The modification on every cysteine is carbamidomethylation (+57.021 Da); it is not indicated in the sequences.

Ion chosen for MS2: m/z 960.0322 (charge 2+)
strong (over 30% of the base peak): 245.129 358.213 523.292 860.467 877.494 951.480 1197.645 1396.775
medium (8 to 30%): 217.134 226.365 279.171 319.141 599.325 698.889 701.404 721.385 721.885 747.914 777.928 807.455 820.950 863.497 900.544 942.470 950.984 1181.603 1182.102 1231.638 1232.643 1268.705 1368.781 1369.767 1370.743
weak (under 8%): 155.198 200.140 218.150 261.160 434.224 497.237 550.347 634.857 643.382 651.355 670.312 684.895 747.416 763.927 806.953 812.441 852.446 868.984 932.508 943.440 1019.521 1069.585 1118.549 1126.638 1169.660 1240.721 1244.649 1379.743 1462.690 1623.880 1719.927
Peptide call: KAPPRPGPVPEAAQPFLF (0.99)
Mods: none | Chemical formula: C92H139N23O22 | Mass error: +1.7 ppm | Intensity explained: 60% | Backbone bonds with an ion: 9 of 17 | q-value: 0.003 | From protein: Myosin-14 (MYH14, Q7Z406) | Protein's organism: Homo sapiens | Precursor neutral mass: 1918.050 Da | Peptide ends: one end was not made by the enzyme | Stretches of unproven order: K1-A2, P3-R5, P6-V9, P10-E11
Peak labels: [(279.171, "y2 +LF"), (523.292, "y4 +PF"), (651.355, "y5 +Q"), (1019.521, "y9"), (1719.927, "y16"), (860.467, "y16++"), (200.140, "b2 +KA"), (550.347, "b5 +PPR"), (900.544, "b9"), (1126.638, "b11 +PE"), (1268.705, "b13 +AA"), (634.857, "b13++"), (1396.775, "b14 +Q"), (698.889, "b14++"), (747.416, "b15++ +P"), (820.950, "b16++ +F"), (877.494, "b17++ +L"), (261.160, "y2-H2O"), (1379.743, "b14-NH3"), (1623.880, "b16-NH3"), (812.441, "b16-NH3++"), (868.984, "b17-NH3++"), (1240.721, "a13"), (1368.781, "a14"), (217.134, "PF-CO internal"), (245.129, "PF internal"), (358.213, "PFL internal"), (497.237, "PEAAQ internal"), (747.914, "b15++ 13C")]

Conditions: The sample material stems from Homo sapiens. Recorded for this sample: strain: MCF7; material: cells; extract: pan-14-3-3 immunoprecipitation. Enzyme: trypsin. Spectra were recorded on Orbitrap Exploris 480 using HCD fragmentation.